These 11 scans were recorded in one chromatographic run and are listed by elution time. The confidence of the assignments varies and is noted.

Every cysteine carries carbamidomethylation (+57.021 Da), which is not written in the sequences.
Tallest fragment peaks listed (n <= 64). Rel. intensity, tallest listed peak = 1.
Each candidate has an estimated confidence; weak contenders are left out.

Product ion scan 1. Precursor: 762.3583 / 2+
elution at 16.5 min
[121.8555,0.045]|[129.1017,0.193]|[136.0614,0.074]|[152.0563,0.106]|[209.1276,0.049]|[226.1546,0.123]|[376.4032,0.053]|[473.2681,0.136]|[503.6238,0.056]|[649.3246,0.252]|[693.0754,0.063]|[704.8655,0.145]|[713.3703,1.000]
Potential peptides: {"KPS(+79.97)NASEKEPTQK": "55%", "KPSNAS(+79.97)EKEPTQK": "35%"}
Too few site-determining ions to place the modification firmly.
Source protein: SAM and SH3 domain-containing protein 3 (SASH3, O75995); Protein's organism: Homo sapiens
Fragment assignments for the leading candidate: 129.1017 y1-H2O, 209.1276 b2-NH3, 226.1546 b2, 473.2681 y4, 649.3246 y12-H3PO4²⁺, 713.3703 precursor-H3PO4²⁺

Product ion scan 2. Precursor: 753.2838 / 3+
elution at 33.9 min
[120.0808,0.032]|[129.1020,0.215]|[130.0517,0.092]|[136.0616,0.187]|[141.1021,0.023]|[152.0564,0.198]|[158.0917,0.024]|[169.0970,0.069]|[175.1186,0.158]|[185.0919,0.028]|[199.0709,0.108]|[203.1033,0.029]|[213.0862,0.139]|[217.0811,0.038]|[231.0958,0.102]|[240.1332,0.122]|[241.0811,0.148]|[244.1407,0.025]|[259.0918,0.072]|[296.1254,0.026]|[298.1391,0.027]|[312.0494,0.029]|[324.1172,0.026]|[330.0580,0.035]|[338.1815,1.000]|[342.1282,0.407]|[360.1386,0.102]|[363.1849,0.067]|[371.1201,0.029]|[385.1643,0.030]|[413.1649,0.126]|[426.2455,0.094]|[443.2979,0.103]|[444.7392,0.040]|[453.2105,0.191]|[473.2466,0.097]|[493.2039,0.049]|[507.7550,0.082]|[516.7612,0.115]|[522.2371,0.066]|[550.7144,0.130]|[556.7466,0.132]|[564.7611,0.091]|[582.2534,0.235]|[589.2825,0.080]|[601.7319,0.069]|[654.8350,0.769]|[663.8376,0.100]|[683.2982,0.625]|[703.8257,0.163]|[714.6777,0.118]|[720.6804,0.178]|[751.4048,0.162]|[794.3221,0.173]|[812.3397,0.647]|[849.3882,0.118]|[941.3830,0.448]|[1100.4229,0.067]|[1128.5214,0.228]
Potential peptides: {"QKFNDS(+79.97)EGDDTEETEDYR": "80%", "QKFNDSEGDDT(+79.97)EETEDYR": "5%"}
Too few site-determining ions to place the modification firmly.
Source protein: Bcl-2-associated transcription factor 1 (BCLAF1, Q9NYF8); Protein's organism: Homo sapiens
Fragment assignments for the leading candidate: 120.0808 b2-H2O²⁺, 158.0917 y1-NH3, 175.1186 y1, 199.0709 internal DT-H2O, 203.1033 internal TE-CO, 213.0862 internal TE-H2O, 217.0811 internal DT, 231.0958 internal TE, 240.1332 b2-NH3, 241.0811 internal EE-H2O, 259.0918 internal EE, 338.1815 y2, 342.1282 internal TEE-H2O, 360.1386 internal TEE, 453.2105 y3, 582.2534 y4, 683.2982 y5, 812.3397 y6, 941.3830 y7

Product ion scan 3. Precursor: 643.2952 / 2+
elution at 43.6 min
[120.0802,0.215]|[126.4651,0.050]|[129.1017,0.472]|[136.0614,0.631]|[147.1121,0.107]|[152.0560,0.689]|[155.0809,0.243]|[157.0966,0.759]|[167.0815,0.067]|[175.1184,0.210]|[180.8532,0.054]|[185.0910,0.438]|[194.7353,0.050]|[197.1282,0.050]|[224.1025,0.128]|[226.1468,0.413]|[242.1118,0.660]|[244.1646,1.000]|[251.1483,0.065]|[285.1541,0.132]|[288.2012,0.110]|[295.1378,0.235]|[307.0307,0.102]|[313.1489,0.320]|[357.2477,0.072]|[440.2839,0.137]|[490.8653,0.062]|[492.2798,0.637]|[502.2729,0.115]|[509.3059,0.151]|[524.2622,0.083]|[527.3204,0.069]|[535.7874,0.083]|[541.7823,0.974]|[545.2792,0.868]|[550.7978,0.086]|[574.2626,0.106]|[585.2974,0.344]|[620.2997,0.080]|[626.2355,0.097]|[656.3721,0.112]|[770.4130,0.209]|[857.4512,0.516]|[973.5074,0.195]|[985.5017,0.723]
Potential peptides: {"SPGASNFST(+79.97)LPK": "65%", "SPGASNFS(+79.97)TLPK": "20%", "SPGAS(+79.97)NFSTLPK": "10%"}
Too few site-determining ions to place the modification firmly.
Source protein: Ubiquitin carboxyl-terminal hydrolase 15 (USP15, Q9Y4E8); Protein's organism: Homo sapiens
Fragment assignments for the leading candidate: 120.0802 immonium F, 129.1017 y1-H2O, 147.1121 y1, 157.0966 a2, 167.0815 b2-H2O, 185.0910 b2, 224.1025 b3-H2O, 242.1118 b3, 244.1646 y2, 285.1541 a4, 295.1378 b4-H2O, 313.1489 b4, 357.2477 y3, 440.2839 y4-H3PO4, 527.3204 y5-H3PO4, 574.2626 internal PGASNF

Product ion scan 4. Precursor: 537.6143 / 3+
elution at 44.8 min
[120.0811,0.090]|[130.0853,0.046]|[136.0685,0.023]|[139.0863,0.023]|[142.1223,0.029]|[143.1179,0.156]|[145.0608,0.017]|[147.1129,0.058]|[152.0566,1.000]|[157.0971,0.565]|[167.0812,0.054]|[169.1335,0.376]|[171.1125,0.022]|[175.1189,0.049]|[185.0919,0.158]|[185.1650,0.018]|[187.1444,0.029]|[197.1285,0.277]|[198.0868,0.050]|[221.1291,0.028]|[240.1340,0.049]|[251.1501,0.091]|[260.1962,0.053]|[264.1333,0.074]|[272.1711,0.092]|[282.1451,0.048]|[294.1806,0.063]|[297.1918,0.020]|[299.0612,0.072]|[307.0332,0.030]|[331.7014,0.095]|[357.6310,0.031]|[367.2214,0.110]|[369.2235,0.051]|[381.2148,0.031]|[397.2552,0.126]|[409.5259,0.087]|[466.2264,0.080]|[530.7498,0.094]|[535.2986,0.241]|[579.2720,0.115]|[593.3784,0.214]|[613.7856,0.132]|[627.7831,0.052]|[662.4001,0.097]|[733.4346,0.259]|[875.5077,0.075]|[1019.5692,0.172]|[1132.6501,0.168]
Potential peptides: {"SPPVLGSAAAS(+79.97)PVHLK": "99%"}
Modifications: phosphorylation on S11; Intensity explained: 58%; Source protein: B-cell CLL/lymphoma 9 protein (BCL9, O00512); Protein's organism: Homo sapiens
Fragment assignments: 130.0853 y1-NH3, 143.1179 internal LG-CO, 145.0608 internal GS, 147.1129 y1, 157.0971 a2, 167.0812 b2-H2O, 169.1335 internal PV-CO, 171.1125 internal LG, 185.0919 b2, 197.1285 internal PV, 251.1501 internal HL, 260.1962 y2, 264.1333 b3-H2O, 282.1451 b3, 294.1806 internal PPV, 297.1918 y5²⁺, 331.7014 y6-H3PO4²⁺, 367.2214 y7-H3PO4²⁺, 381.2148 b4, 397.2552 y3, 593.3784 y5, 662.4001 y6-H3PO4, 733.4346 y7-H3PO4, 875.5077 y9-H3PO4, 1019.5692 y11-H3PO4, 1132.6501 y12-H3PO4

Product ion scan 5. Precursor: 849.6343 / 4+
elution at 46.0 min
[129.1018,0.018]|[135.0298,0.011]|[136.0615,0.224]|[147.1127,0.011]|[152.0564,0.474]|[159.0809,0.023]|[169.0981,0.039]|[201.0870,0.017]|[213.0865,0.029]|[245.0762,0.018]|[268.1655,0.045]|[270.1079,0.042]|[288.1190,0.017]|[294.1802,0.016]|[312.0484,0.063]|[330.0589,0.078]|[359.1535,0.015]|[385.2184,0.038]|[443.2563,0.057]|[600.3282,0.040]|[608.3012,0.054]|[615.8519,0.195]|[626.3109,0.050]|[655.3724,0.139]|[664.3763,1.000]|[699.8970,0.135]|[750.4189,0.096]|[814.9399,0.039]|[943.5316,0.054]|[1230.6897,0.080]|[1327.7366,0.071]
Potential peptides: {"GTEAPAVVT(+79.97)EEEDDDEETAPPVIAPRPDHTK": "90%"}
Modifications: phosphorylation on T9; Intensity explained: 70%; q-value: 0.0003; Source protein: Serine/threonine-protein kinase PAK 2 (PAK2, Q13177); Protein's organism: Homo sapiens
Fragment assignments: 129.1018 y1-H2O, 147.1127 y1, 169.0981 internal AP, 201.0870 internal EA, 213.0865 internal PD, 245.0762 internal ED, 268.1655 internal PAV, 270.1079 b3-H2O, 288.1190 b3, 294.1802 internal PPV, 359.1535 b4, 385.2184 y3, 443.2563 y12³⁺, 608.3012 b7-H2O, 615.8519 y11²⁺, 626.3109 b7, 655.3724 y12-H2O²⁺, 664.3763 y12²⁺, 699.8970 y13²⁺, 750.4189 y14²⁺, 814.9399 y15²⁺, 1230.6897 y11, 1327.7366 y12

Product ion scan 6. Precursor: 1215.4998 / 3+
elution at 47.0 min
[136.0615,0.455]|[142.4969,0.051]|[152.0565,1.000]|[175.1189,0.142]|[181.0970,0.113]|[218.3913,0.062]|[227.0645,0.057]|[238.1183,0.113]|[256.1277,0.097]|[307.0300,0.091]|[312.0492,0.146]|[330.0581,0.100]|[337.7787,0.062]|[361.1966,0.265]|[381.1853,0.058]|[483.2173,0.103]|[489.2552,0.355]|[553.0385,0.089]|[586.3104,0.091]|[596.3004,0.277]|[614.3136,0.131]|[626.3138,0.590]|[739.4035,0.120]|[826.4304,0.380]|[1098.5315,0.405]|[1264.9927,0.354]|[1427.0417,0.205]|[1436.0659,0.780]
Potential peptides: {"TGPTSGLCPSASPEEDEES(+79.97)EDYQNSASIHQWR": "65%", "TGPTSGLCPSASPEEDEESEDY(+79.97)QNSASIHQWR": "10%", "TGPTSGLCPSAS(+79.97)PEEDEESEDYQNSASIHQWR": "5%"}
Too few site-determining ions to place the modification firmly.
Source protein: Linker for activation of T-cells family member 2 (LAT2, Q9GZY6); Protein's organism: Homo sapiens
Fragment assignments for the leading candidate: 175.1189 y1, 238.1183 b3-H2O, 256.1277 b3, 361.1966 y2, 483.2173 b6-H2O, 489.2552 y3, 596.3004 b7-H2O, 614.3136 b7, 626.3138 y4, 739.4035 y5, 826.4304 y6, 1098.5315 y9, 1264.9927 y20²⁺, 1436.0659 y24²⁺

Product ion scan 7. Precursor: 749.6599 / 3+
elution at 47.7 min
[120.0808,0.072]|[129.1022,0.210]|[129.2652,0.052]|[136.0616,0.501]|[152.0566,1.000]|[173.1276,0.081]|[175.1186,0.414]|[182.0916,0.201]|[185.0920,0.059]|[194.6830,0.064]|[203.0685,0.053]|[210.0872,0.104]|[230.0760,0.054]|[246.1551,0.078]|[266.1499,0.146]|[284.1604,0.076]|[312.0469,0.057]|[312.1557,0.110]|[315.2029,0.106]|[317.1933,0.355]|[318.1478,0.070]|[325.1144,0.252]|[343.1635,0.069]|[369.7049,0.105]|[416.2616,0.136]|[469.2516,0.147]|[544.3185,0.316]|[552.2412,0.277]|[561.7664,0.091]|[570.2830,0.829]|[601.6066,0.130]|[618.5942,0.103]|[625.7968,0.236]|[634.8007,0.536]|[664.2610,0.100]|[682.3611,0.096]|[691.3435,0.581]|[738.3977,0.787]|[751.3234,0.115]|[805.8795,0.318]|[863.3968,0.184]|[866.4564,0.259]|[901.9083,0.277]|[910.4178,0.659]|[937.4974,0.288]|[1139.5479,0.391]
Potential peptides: {"(-17.03)-QSLS(+79.97)SADNLESDAQGHQVAAR": "65%", "(-17.03)-QSLSS(+79.97)ADNLESDAQGHQVAAR": "25%", "(-17.03)-QS(+79.97)LSSADNLESDAQGHQVAAR": "10%"}
Too few site-determining ions to place the modification firmly.
Source protein: Brefeldin A-inhibited guanine nucleotide-exchange protein 2 (ARFGEF2, Q9Y6D5); Protein's organism: Homo sapiens
Fragment assignments for the leading candidate: 175.1186 y1, 230.0760 internal DN, 246.1551 y2, 284.1604 a3, 312.1557 b3, 317.1933 y3, 343.1635 internal DNL, 369.7049 y7²⁺, 416.2616 y4, 469.2516 y9²⁺, 544.3185 y5, 561.7664 y11-NH3²⁺, 570.2830 y11²⁺, 625.7968 y12-H2O²⁺, 634.8007 y12²⁺, 691.3435 y13²⁺, 738.3977 y7, 805.8795 y15²⁺, 866.4564 y8, 937.4974 y9, 1139.5479 y11

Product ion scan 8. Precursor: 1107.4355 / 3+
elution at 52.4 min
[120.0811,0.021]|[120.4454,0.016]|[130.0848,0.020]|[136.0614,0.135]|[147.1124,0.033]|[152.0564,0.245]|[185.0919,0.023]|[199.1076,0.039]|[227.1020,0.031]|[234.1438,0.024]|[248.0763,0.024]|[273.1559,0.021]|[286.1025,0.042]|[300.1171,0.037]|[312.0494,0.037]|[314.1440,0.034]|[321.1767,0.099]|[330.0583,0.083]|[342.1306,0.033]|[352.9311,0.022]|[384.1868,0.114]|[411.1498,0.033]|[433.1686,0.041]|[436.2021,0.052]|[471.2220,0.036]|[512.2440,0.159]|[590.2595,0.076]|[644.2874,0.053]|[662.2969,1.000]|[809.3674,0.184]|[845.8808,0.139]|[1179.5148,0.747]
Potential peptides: {"TDSFSSMTSDSDTTS(+79.97)PTGQQPSDAFPEDSSK": "20%", "TDS(+79.97)FSSMTSDSDTTSPTGQQPSDAFPEDSSK": "15%", "TDSFSS(+79.97)MTSDSDTTSPTGQQPSDAFPEDSSK": "10%", "TDSFSSMTS(+79.97)DSDTTSPTGQQPSDAFPEDSSK": "10%"}
Too few site-determining ions to place the modification firmly.
Fragment assignments for the leading candidate: 120.0811 immonium F, 130.0848 y1-NH3, 147.1124 y1, 185.0919 internal PS, 199.1076 internal PT, 227.1020 internal PE, 234.1438 y2, 286.1025 b3-H2O, 300.1171 internal PSD, 314.1440 internal GQQ, 321.1767 y3, 342.1306 internal PED, 384.1868 internal PTGQ, 433.1686 b4-H2O, 436.2021 y4, 512.2440 internal PTGQQ, 590.2595 y11²⁺, 644.2874 y6-H2O, 662.2969 y6, 809.3674 y7, 845.8808 y16²⁺, 1179.5148 y11

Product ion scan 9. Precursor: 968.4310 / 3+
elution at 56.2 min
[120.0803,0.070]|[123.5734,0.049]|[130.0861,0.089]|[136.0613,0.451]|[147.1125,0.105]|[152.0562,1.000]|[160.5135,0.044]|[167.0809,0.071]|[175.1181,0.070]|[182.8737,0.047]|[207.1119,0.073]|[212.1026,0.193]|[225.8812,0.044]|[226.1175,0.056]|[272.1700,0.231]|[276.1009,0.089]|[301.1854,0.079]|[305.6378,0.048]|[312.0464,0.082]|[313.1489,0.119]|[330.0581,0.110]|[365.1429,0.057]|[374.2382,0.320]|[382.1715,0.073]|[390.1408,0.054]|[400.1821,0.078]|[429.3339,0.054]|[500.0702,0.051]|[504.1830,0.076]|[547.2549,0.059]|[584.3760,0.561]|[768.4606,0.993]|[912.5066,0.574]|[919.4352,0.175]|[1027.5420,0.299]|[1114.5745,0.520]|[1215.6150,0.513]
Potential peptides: {"M(+15.99)QNNSS(+79.97)PSISPNTSFTSDGSPSPLGGIK": "35%", "M(+15.99)QNNSSPSIS(+79.97)PNTSFTSDGSPSPLGGIK": "30%", "M(+15.99)QNNS(+79.97)SPSISPNTSFTSDGSPSPLGGIK": "10%", "M(+15.99)QNNSSPS(+79.97)ISPNTSFTSDGSPSPLGGIK": "5%"}
Too few site-determining ions to place the modification firmly.
Source protein: 5'-3' exoribonuclease 2 (XRN2, Q9H0D6); Protein's organism: Homo sapiens
Fragment assignments for the leading candidate: 120.0803 immonium F, 130.0861 y1-NH3, 147.1125 y1, 212.1026 b2-CH4SO, 276.1009 b2, 313.1489 internal PNT, 374.2382 y4, 390.1408 b3, 400.1821 internal SPNT, 504.1830 b4, 584.3760 y6, 768.4606 y8, 912.5066 y10, 1027.5420 y11, 1114.5745 y12, 1215.6150 y13

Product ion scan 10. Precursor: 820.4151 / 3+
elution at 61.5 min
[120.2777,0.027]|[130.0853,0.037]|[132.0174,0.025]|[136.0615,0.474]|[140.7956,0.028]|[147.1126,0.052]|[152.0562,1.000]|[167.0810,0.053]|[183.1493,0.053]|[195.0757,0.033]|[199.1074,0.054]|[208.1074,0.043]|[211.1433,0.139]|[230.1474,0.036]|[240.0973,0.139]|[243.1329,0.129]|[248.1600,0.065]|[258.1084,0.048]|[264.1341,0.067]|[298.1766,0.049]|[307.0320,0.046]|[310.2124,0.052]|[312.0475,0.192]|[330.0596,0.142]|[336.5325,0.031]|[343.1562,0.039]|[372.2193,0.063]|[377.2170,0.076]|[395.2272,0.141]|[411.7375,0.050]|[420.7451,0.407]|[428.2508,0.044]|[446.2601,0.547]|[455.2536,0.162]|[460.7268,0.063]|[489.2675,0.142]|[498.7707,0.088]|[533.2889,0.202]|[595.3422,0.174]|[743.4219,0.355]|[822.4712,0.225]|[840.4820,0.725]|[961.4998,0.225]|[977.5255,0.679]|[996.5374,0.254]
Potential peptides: {"TPSPLVLEGTIEQSS(+79.97)PPLSPTTK": "80%", "TPSPLVLEGTIEQS(+79.97)SPPLSPTTK": "5%"}
Too few site-determining ions to place the modification firmly.
Source protein: Lymphocyte-specific protein 1 (LSP1, P33241); Protein's organism: Homo sapiens
Fragment assignments for the leading candidate: 130.0853 y1-NH3, 147.1126 y1, 183.1493 internal PL-CO, 199.1074 b2, 211.1433 internal PL, 230.1474 y2-H2O, 240.0973 internal EQ-H2O, 243.1329 internal LE, 248.1600 y2, 258.1084 internal EQ, 298.1766 internal SPL, 310.2124 internal PLV, 372.2193 y7²⁺, 395.2272 internal PSPL, 411.7375 y8-H2O²⁺, 420.7451 y8²⁺, 428.2508 y4-H2O, 446.2601 y4, 455.2536 y9-H3PO4²⁺, 498.7707 y10-H3PO4²⁺, 533.2889 y5, 595.3422 b6, 743.4219 y7, 822.4712 y8-H2O, 840.4820 y8, 977.5255 b10-H2O, 996.5374 y10-H3PO4

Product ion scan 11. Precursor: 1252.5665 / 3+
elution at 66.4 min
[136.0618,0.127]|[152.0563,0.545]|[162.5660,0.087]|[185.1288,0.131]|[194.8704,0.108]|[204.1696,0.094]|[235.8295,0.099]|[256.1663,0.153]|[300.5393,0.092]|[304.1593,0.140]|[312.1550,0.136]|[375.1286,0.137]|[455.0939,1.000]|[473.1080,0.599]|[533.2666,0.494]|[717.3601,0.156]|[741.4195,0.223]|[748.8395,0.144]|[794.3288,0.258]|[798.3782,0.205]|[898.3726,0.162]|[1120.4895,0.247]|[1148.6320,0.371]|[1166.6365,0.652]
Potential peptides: {"LAALKDEPQTVPDVPSFGES(+79.97)PPLS(+79.97)PIDM(+15.99)DTQER": "40%", "LAALKDEPQTVPDVPS(+79.97)FGESPPLS(+79.97)PIDM(+15.99)DTQER": "10%"}
Too few site-determining ions to place the modification firmly.
Fragment assignments for the leading candidate: 185.1288 b2, 256.1663 b3, 304.1593 y2, 312.1550 internal VPD, 533.2666 y4, 741.4195 b7, 1120.4895 y9, 1148.6320 b11-H2O, 1166.6365 b11

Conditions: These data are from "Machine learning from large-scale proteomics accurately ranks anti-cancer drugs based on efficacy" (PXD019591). The origin of the sample is Homo sapiens. The sample: material: cancer cell line. Peptides were produced with trypsin as the protease. Measured on Q Exactive Plus.